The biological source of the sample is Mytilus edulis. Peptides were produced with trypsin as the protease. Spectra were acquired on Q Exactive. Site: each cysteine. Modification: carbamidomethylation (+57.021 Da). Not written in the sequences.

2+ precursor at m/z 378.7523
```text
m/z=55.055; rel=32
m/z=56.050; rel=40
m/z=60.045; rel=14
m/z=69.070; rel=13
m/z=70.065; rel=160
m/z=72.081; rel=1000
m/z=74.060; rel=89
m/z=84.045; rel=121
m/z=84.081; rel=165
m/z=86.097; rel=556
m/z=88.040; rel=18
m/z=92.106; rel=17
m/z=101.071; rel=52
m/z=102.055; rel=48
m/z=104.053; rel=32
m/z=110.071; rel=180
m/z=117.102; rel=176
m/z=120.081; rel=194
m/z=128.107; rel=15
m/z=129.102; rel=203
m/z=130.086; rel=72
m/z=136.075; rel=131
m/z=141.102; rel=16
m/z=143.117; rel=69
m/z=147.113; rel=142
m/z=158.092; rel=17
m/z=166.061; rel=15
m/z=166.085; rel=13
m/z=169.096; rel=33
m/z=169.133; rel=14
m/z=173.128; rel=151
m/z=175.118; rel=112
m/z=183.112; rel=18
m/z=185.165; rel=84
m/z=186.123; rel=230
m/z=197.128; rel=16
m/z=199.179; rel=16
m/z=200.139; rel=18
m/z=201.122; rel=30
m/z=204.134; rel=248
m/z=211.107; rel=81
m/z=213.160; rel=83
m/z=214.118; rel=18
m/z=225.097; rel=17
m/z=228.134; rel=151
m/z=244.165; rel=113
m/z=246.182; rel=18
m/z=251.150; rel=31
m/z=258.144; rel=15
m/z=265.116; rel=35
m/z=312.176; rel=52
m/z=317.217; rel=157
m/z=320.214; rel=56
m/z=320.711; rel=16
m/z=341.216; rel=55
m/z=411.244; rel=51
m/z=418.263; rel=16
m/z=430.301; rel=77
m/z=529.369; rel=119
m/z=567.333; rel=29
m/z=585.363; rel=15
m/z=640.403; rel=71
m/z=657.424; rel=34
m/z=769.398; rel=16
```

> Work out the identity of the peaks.
147.113 → y1
204.134 → y2
317.217 → y3
430.301 → y4
529.369 → y5
657.424 → y6
228.134 → b2
129.102 → y1-H2O
130.086 → y1-NH3
186.123 → y2-H2O
640.403 → y6-NH3
211.107 → b2-NH3
200.139 → a2
185.165 → internal-VL-CO
213.160 → internal-VL
341.216 → internal-QVL
72.081 → imm(V)
84.045 → imm(Q-NH3)
84.081 → imm(K-NH3)
86.097 → imm(L/I)
101.071 → imm(Q)

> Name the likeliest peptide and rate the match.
{"VQVLIGK": 0.99}